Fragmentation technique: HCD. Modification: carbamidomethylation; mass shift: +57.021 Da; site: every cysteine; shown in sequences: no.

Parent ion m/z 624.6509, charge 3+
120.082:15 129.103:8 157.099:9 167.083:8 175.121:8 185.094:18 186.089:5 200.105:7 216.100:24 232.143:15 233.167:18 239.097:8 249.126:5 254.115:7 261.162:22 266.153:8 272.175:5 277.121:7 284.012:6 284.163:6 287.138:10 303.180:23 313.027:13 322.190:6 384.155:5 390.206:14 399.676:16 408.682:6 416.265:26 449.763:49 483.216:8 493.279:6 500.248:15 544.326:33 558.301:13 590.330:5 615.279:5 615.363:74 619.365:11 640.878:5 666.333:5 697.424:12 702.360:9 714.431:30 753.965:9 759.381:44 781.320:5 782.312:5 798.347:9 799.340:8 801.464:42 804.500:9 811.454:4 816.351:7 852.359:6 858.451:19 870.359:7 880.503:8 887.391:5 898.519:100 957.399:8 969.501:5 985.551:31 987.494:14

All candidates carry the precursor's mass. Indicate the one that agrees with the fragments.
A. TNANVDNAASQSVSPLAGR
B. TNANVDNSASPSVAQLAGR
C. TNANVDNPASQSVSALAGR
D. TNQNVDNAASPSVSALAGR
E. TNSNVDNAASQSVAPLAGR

Candidate B. How many b and y ions match? 8 for A, 18 for B, 8 for C, 5 for D and 11 for E.

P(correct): 99%
Identified fragments:
- internal SP-CO, 157.099
- internal SP-H2O, 167.083
- y1, 175.121
- internal SP, 185.094
- internal NA, 186.089
- internal AQ, 200.105
- b2, 216.100
- y2, 232.143
- internal PSV-H2O, 266.153
- internal PSV, 284.163
- b3, 287.138
- y3, 303.180
- b4-NH3, 384.155
- y4, 416.265
- y9++, 449.763
- y10++, 493.279
- b5, 500.248
- y5, 544.326
- b6, 615.279
- y6, 615.363
- y7, 714.431
- b8-H2O, 798.347
- y8, 801.464
- b8, 816.351
- b9-NH3, 870.359
- y9-H2O, 880.503
- b9, 887.391
- y9, 898.519
- b10-NH3, 957.399
- y10, 985.551